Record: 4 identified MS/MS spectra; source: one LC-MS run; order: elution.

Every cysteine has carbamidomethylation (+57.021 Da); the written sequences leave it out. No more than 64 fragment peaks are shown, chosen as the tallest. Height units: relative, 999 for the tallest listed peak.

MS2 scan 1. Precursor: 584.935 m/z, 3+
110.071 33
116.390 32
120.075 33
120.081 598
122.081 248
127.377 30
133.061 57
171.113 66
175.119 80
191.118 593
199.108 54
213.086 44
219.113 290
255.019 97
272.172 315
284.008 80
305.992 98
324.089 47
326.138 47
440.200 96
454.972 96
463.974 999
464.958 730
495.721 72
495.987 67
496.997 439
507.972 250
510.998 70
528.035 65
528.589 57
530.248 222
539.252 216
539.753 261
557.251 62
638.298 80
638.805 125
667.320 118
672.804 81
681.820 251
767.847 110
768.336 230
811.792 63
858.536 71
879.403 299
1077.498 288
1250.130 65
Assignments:
110.071: H immonium
120.081: F immonium
171.113: int(PT-CO)
175.119: y1
191.118: a2
199.108: int(PT)
213.086: int(PD)
219.113: b2
272.172: y2
440.200: y7^2+
530.248: y4
539.252: y9^2+
539.753: y9^2+ isotope
638.298: y11^2+
638.805: y11^2+ isotope
667.320: y5
672.804: y12-H2O^2+
681.820: y12^2+
767.847: y14^2+
879.403: y7
1077.498: y9
Assignment: AFGDSPTPTPDHEEPR, high, 99%
Formula: C75H109N21O28

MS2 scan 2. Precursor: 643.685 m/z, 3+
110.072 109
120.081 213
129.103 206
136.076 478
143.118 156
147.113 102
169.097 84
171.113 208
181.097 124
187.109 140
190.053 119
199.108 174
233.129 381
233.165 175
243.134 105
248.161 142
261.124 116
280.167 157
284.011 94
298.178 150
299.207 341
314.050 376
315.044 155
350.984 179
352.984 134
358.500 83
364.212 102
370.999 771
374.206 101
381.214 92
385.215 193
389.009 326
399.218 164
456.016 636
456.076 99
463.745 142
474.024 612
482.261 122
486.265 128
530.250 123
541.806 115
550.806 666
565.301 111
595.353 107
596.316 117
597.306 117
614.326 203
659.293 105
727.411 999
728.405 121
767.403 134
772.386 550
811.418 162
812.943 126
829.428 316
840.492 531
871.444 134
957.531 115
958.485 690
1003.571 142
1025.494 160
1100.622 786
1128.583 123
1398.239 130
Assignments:
110.072: H immonium
129.103: y1-H2O
136.076: Y immonium
147.113: y1
171.113: a2
181.097: b2-H2O
199.108: b2
233.129: int(PY-CO)
248.161: y2
261.124: int(PY)
280.167: b3-H2O
298.178: b3
364.212: y6^2+
374.206: int(PYI)
381.214: b4-H2O
385.215: y3
399.218: b4
482.261: b5-H2O
486.265: y4
541.806: y9-H2O^2+
550.806: y9^2+
595.353: b6-H2O
596.316: y5-H2O
597.306: y5-NH3
614.326: y5
727.411: y6
811.418: b8-H2O
829.428: b8
840.492: y7
1003.571: y8
1100.622: y9
Assignment: PTVTTISEPYIIQTHTK, high, 99%
Formula: C87H141N21O28

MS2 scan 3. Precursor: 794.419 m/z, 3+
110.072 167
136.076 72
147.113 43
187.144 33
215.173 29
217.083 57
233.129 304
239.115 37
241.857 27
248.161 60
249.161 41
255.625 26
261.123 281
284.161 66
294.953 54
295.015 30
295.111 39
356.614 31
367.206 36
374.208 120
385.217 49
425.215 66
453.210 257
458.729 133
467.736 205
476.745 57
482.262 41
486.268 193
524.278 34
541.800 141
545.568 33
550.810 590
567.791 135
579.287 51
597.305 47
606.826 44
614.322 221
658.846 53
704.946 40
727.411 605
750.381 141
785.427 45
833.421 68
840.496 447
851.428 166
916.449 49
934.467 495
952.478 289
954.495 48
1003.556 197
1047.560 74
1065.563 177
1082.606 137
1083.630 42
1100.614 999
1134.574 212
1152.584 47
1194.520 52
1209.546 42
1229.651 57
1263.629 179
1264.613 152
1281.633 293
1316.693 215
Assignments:
110.072: H immonium
136.076: Y immonium
147.113: y1
217.083: int(SE)
233.129: int(PY-CO)
239.115: int(TH)
248.161: y2
261.123: int(PY)
367.206: y3-H2O
374.208: int(PYI)
385.217: y3
425.215: a4
453.210: b4
467.736: b9-H2O^2+
476.745: b9^2+
486.268: y4
524.278: b10-H2O^2+
541.800: y9-H2O^2+
550.810: y9^2+
567.791: b11-H2O^2+
597.305: y5-NH3
614.322: y5
658.846: y11^2+
727.411: y6
750.381: b7
833.421: b8-H2O
840.496: y7
851.428: b8
934.467: b9-H2O
952.478: b9
1003.556: y8
1047.560: b10-H2O
1065.563: b10
1082.606: y9-H2O
1100.614: y9
1134.574: b11-H2O
1152.584: b11
1229.651: y10
1263.629: b12-H2O
1264.613: b12-NH3
1281.633: b12
1316.693: y11
Assignment: N[+0.9840]SLHPTVTTISEPYIIQTHTK, high, 99%
Formula: C106H169N27O35

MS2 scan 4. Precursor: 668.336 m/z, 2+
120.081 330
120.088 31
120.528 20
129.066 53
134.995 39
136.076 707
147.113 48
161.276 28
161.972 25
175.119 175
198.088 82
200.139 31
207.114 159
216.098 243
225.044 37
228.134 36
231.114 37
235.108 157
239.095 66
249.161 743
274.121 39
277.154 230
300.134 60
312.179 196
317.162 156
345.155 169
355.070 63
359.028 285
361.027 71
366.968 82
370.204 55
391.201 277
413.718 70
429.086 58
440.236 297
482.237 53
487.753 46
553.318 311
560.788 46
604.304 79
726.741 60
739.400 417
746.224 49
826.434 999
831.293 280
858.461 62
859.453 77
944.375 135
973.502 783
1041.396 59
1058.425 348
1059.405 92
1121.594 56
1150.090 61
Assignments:
120.081: F immonium
129.066: b2
175.119: y1
198.088: b3-H2O
207.114: int(SF-CO)
216.098: b3
235.108: int(SF)
312.179: y2
345.155: b4-H2O
370.204: y5^2+
413.718: y6^2+
440.236: y3
553.318: y4
560.788: y8^2+
604.304: y9^2+
739.400: y5
826.434: y6
973.502: y7
Assignment: GASFFSWIQHR, high, 99%
Formula: C63H86N18O15

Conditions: The sample analysed here came from Homo sapiens. Fragmentation | HCD.